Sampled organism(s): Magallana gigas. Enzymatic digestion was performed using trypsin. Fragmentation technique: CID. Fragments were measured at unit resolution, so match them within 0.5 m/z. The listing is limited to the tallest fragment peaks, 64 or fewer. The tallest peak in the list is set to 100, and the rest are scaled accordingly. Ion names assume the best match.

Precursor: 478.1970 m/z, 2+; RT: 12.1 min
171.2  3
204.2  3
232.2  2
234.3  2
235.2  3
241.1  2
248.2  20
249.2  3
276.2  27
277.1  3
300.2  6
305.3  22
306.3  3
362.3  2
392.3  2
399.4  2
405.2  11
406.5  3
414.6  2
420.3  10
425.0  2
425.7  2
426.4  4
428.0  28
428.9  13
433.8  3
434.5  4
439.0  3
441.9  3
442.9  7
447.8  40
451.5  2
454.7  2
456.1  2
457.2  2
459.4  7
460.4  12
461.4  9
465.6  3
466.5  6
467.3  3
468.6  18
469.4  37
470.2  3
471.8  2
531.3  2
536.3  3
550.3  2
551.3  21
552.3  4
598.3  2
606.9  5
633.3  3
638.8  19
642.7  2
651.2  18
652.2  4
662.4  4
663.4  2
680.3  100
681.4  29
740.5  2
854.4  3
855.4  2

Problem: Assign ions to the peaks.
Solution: y2 +GK at 204.2 | y3 +T at 305.3 | y4 +D at 420.3 | y5 +M at 551.3 | y6 +E at 680.3 | y7 +C(pam) at 854.4 | y7++ at 428.0 | b2 +TC(pam) at 276.2 | b3 +E at 405.2 | b4 +M at 536.3 | b5 +D at 651.2 | y6-H2O at 662.4 | b5-H2O at 633.3 | a2 at 248.2 | precursor-H2O++ at 469.4 | y5 isotope at 552.3 | b5 isotope at 652.2 | y6-H2O isotope at 663.4 | y6 isotope at 681.4 | y7 isotope at 855.4

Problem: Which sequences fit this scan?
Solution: TC(pam)EMDTGK (90%)

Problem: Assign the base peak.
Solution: m/z 680.3 is assigned as y6, that is, the last 6 residues (EMDTGK), charge 1+.

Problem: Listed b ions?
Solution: b2, b3, b4 and b5.

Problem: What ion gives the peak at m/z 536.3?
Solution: The peak at m/z 536.3 belongs to b4, i.e. the first 4 residues (TCEM), charge 1+.